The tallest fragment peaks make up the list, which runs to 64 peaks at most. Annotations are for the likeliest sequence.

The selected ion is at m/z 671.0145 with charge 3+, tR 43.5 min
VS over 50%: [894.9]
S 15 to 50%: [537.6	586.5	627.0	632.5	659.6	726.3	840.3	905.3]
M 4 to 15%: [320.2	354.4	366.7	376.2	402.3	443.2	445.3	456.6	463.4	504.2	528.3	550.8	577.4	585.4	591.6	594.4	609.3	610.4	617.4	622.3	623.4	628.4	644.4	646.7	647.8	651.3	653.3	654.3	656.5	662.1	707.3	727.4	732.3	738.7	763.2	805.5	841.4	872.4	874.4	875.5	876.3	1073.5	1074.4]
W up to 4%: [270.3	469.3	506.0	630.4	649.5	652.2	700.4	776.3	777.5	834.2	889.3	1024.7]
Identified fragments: 402.3 [y4]; 707.3 [y7]; 354.4 [y7(2+)]; 1074.4 [y10]; 537.6 [y10(2+)]; 586.5 [y11(2+)]; 443.2 [b2]; 627.0 [b4]; 726.3 [b5]; 840.3 [b6]; 805.5 [b13(2+)]; 889.3 [y9-H3PO4]; 445.3 [y9-H3PO4(2+)]; 1073.5 [y11-H3PO4]; 594.4 [y12-H3PO4(2+)]; 609.3 [b4-H2O]; 504.2 [b8-H2O(2+) or b8-NH3(2+)]; 727.4 [b5+i]; 841.4 [b6+i]
Peptide: (+229.16)-VNPSVNPSIS(+79.97)PAHGVAR (very high)
Modifications: a TMT 6/10/11-plex tag on the N-terminus and phosphorylation on S10; Chemical formula: C81[13C]4H141N25[15N]O28P; Calculated mass: 2010.0251 Da; Mass error: -1.7 ppm; Bonds covered: 7 of 16; Observed mass: 2010.022 Da; Order not shown by the fragments: V1-N2, P3-S4, S8-S10, P11-H13, G14-R17

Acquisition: organism=Homo sapiens. Experimental condition: strain: HEK293T; material: cells; extract: phosphopeptide enrichment (Fe-NTA); fraction: 5. Digestion enzyme: trypsin. Acquired on Orbitrap Fusion Lumos with CID. MS2 resolution: low (0.5 m/z tolerance).